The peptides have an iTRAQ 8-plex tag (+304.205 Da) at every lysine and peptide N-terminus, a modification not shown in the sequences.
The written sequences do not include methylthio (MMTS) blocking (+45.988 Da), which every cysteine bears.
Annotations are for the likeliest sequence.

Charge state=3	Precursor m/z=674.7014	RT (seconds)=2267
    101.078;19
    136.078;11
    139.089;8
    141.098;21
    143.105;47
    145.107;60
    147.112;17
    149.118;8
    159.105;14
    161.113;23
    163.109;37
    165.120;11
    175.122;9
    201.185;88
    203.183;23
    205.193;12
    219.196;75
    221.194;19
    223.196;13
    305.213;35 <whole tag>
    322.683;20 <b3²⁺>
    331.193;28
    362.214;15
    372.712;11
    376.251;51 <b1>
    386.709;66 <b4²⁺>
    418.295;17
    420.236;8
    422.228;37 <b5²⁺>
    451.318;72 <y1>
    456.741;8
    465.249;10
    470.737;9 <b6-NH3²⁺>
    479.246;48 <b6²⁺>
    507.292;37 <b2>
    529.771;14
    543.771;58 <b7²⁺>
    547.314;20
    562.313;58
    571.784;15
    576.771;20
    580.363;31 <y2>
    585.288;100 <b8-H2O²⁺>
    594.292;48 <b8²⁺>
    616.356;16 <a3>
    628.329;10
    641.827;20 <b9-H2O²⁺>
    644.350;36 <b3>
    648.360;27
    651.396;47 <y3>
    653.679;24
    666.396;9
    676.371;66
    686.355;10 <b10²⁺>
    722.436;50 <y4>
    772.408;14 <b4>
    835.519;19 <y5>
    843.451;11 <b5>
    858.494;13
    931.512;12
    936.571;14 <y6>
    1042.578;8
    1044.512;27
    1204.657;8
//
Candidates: {"AMHQANETLAAEK": "99%"}
Formula: C72[13C]14H144N24[15N]2O27S | Monoisotopic mass: 2021.0825 Da | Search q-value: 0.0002 | Stretches of unproven order: none

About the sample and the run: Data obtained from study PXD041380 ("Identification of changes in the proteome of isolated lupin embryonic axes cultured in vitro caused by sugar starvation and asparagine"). The study's record names Lupinus albus and Lupinus mutabilis. Recorded for this sample: material: embryonic axes; time: 96 h in vitro culture; medium: Heller medium. Digested with trypsin. Acquisition instrument: Q Exactive.